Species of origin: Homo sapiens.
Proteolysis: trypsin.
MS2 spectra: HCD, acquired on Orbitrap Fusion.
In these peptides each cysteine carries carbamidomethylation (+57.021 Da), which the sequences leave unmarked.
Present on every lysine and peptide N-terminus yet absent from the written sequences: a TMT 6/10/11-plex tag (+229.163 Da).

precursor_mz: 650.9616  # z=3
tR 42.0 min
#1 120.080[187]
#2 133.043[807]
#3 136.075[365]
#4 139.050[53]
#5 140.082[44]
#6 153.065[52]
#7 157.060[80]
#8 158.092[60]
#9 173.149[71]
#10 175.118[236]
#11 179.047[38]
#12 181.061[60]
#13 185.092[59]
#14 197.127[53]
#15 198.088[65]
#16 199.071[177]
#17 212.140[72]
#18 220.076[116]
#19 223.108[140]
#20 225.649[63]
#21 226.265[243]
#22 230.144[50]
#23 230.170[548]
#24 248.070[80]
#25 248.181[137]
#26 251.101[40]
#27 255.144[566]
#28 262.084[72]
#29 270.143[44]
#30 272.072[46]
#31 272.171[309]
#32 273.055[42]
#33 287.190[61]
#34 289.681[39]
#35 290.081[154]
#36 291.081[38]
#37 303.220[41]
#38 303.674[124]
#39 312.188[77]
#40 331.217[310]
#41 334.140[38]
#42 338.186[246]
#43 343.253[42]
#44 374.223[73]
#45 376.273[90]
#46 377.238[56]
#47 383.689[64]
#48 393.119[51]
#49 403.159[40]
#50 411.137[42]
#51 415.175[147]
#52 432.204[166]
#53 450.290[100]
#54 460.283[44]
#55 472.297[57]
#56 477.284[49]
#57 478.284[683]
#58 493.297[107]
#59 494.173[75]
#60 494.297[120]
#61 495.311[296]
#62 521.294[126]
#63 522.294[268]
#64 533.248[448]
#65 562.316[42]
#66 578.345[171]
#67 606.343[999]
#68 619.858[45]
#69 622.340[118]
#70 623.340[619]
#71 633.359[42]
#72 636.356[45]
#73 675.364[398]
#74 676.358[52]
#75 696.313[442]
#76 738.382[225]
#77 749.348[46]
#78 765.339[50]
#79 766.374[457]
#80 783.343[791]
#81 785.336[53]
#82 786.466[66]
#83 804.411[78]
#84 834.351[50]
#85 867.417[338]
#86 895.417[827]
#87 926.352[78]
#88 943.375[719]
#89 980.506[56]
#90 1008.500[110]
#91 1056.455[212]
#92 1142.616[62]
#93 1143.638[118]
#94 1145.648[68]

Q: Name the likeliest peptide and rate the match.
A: TFQCELCSYTCPR
ID confidence: secure

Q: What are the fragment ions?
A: 120.080 imm(F) | 133.043 imm(C(cam)) | 136.075 imm(Y) | 158.092 y(1)-NH3 | 175.118 y(1) | 220.076 internal CS-CO | 223.108 internal SY-CO | 230.170 intact tag | 248.070 internal CS | 251.101 internal SY | 255.144 y(2)-NH3 | 262.084 internal TC | 272.072 internal CE-H2O | 272.171 y(2) | 290.081 internal CE | 303.220 a(1) | 331.217 b(1) | 415.175 y(3)-NH3 | 432.204 y(3) | 450.290 a(2) | 478.284 b(2) | 533.248 y(4) | 578.345 a(3) | 606.343 b(3) | 696.313 y(5) | 738.382 a(4) | 749.348 b(4)-NH3 | 765.339 y(6)-H2O | 766.374 b(4) | 783.343 y(6) | 867.417 a(5) | 895.417 b(5) | 926.352 y(7)-NH3 | 943.375 y(7) | 980.506 a(6) | 1008.500 b(6) | 1056.455 y(8)